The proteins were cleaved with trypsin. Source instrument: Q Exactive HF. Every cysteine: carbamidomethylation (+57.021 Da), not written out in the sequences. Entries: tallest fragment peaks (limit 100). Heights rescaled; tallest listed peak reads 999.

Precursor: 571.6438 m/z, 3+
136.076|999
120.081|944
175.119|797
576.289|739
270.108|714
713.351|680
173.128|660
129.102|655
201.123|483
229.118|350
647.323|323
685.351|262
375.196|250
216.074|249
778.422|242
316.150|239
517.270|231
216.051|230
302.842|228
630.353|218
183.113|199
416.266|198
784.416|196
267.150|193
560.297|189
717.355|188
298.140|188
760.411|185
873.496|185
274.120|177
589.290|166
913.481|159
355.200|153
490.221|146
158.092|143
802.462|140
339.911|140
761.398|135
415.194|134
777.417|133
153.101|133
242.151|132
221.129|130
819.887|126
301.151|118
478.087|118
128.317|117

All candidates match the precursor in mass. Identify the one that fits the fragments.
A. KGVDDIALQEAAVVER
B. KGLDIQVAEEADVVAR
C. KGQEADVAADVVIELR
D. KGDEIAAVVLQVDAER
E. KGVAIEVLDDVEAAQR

Final answer: D, KGDEIAAVVLQVDAER. Matched b and y ions: 1 for A, 2 for B, 2 for C, 8 for D and 1 for E.

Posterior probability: 0.99
Interpreted peaks: y1 175.119; b7 685.351; y3 375.196; b8 784.416; y6 717.355; y5 589.290; y4 490.221; y1-NH3 158.092; b15-NH3^2 761.398; b3 301.151